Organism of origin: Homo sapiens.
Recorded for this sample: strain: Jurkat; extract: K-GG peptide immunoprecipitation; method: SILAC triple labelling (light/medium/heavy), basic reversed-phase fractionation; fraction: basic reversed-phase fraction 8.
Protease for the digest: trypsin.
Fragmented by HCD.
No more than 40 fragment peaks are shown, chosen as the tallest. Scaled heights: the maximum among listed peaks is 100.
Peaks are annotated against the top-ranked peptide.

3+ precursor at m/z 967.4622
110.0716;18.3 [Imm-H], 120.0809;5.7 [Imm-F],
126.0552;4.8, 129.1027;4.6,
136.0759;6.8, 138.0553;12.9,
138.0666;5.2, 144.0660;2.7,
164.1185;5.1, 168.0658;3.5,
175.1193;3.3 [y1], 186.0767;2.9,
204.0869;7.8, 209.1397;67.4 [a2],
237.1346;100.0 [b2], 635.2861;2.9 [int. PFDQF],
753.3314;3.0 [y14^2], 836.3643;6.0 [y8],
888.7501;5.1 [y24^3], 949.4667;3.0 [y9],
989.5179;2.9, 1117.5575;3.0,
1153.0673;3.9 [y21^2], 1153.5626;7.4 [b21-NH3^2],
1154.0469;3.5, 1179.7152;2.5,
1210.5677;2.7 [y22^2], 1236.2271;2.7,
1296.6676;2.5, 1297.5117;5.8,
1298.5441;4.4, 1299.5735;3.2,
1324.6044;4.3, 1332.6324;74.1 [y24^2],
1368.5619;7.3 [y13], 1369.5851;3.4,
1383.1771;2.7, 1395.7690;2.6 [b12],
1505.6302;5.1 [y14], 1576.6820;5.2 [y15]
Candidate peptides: {"HVPFDQFIQLVAHAGC(cam)MIGNSSC(cam)GVR": "highly likely"}
Mods: carbamidomethylation on C16 and carbamidomethylation on C23
Chemical formula: C125H194N38O36S3
Theoretical neutral mass: 2899.3680 Da
Matched intensity: 77%
Bond coverage: 9 of 25
Protein: Bifunctional UDP-N-acetylglucosamine 2-epimerase/N-acetylmannosamine kinase (GNE, Q9Y223)
Position in protein: 281-306
Species: Homo sapiens
Residues the ladder does not order: H1-V2, P3-F4, Q6-V11, A14-M17, G19-V25